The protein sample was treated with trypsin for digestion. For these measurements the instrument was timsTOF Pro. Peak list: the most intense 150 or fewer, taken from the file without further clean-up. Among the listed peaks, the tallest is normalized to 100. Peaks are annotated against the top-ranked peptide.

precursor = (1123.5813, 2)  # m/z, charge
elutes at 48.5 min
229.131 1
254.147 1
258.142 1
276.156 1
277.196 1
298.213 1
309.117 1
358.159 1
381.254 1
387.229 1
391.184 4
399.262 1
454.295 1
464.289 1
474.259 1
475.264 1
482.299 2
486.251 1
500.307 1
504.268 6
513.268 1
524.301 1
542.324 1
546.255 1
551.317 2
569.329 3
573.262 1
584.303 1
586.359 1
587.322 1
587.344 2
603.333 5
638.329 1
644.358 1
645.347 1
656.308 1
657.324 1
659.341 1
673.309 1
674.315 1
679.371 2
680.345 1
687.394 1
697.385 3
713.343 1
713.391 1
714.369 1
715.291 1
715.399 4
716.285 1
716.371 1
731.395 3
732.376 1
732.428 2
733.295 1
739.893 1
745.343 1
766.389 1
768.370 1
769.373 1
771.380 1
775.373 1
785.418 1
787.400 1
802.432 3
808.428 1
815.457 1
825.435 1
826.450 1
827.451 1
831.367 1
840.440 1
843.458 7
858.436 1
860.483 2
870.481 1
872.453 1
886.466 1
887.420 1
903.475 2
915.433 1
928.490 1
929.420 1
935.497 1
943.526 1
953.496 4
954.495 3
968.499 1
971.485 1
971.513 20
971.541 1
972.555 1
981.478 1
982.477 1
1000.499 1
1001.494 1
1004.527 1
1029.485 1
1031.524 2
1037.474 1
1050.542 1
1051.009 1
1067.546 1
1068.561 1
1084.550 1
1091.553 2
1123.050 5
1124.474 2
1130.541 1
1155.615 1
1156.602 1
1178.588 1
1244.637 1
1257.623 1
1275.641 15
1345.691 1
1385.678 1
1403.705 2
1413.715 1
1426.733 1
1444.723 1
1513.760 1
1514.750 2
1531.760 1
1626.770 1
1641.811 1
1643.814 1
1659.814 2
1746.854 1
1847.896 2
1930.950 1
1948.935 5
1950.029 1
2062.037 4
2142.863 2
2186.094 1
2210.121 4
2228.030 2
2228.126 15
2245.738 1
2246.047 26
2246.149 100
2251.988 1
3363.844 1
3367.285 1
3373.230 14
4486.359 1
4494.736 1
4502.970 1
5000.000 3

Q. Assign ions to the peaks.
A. y2 (276.156), y3 (391.184), y4 (504.268), y5 (603.333), y6 (731.395), y7 (802.432), y8 (903.475), y9 (1004.527), y10 (1091.553), y11 (1178.588), y12 (1275.641), y12++ (638.329), y13 (1403.705), y14 (1531.760), y14++ (766.389), y15 (1659.814), y16 (1746.854), y17 (1847.896), y18 (1948.935), y19 (2062.037), y19++ (1031.524), b3 (298.213), b4 (399.262), b5 (500.307), b6 (587.344), b7 (715.399), b8 (843.458), b9 (971.513), b10 (1068.561), b11 (1155.615), b14 (1444.723), b16 (1643.814), y2-H2O (258.142), y4-H2O (486.251), y6-H2O (713.391), y6-NH3 (714.369), y7-NH3 (785.418), y8-NH3 (886.466), y12-H2O (1257.623), y13-H2O (1385.678), y14-H2O (1513.760), y14-NH3 (1514.750), y15-H2O (1641.811), y17-H2O++ (915.433), y18-H2O (1930.950), b4-H2O (381.254), b5-H2O (482.299), b6-H2O (569.329), b7-H2O (697.385), b8-H2O (825.435), b9-H2O (953.496), b10-H2O (1050.542), b14-H2O (1426.733), b16-NH3 (1626.770), a9 (943.526), parent (2246.149), internal LDE (358.159), b9-H2O iso1 (954.495)

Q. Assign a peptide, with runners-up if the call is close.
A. ALLTTSQQQPSSTTAQVLDEK (99%)

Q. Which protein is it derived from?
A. Uncharacterized protein (EDS130_LOCUS25925, A0A814X694, Adineta ricciae), residues 92 to 112 (shared; other genes: 3).

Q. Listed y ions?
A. y2, y3, y4, y5, y6, y7, y8, y9, y10, y11, y12, y13, y14, y15, y16, y17, y18 and y19.

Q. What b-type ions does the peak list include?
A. b3, b4, b5, b6, b7, b8, b9, b10, b11, b14 and b16.

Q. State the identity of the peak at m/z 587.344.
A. The ion observed at m/z 587.344 is b6. It represents the first 6 residues (ALLTTS), charge 1+.